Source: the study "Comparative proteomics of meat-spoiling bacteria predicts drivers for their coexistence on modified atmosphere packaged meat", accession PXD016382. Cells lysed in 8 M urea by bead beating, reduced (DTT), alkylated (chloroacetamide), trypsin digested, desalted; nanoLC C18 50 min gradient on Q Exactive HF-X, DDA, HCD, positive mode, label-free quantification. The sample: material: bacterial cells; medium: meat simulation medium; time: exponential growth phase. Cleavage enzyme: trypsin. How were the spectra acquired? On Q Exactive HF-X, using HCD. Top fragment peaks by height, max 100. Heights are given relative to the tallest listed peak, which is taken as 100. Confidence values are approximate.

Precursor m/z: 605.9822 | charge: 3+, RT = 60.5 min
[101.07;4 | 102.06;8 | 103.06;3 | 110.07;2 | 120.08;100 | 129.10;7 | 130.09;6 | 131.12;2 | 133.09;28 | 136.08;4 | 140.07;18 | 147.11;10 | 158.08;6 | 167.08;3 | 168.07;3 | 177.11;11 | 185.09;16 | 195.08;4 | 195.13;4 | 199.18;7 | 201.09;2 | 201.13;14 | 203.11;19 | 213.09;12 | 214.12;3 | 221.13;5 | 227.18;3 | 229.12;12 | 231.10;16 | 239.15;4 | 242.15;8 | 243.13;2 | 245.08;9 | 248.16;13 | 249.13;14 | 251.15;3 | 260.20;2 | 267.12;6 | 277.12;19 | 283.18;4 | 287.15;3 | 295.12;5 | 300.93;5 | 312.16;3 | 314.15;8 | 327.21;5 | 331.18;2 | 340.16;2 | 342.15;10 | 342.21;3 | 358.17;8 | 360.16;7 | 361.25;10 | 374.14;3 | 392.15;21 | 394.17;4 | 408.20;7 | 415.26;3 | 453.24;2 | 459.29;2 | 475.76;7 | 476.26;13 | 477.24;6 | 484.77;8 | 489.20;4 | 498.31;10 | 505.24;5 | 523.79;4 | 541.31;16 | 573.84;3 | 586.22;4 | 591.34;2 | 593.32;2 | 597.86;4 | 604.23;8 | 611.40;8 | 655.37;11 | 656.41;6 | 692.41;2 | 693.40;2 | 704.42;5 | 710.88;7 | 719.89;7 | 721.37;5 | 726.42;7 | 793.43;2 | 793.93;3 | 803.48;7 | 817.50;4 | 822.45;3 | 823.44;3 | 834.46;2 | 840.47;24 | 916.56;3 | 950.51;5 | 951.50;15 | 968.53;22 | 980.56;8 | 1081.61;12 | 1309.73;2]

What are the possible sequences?
* ETFEDIIQNDLHLTK | 0.99

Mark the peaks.
mz,ion
147.11,y1
248.16,y2
361.25,y3
498.31,y4
611.40,y5
726.42,y6
840.47,y7
968.53,y8
484.77,y8++
1081.61,y9
541.31,y9++
597.86,y10++
1309.73,y11
655.37,y11++
719.89,y12++
793.43,y13++
231.10,b2
129.10,y1-H2O
130.09,y1-NH3
823.44,y7-NH3
950.51,y8-H2O
951.50,y8-NH3
475.76,y8-H2O++
476.26,y8-NH3++
710.88,y12-H2O++
213.09,b2-H2O
360.16,b3-H2O
489.20,b4-H2O
604.23,b5-H2O
102.06,a1
203.11,a2
199.18,int. II-CO
201.13,int. DI-CO
221.13,int. TF-CO
227.18,int. II
229.12,int. DI
242.15,int. IQ
245.08,int. ED
249.13,int. TF
251.15,int. LH
277.12,int. FE
340.16,int. EDI-H2O
342.21,int. DII
358.17,int. EDI
374.14,int. FED-H2O
392.15,int. FED
505.24,int. FEDI
101.07,imm(Q)
110.07,imm(H)
120.08,imm(F)
793.93,y13++ isotope

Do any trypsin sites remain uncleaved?
Zero.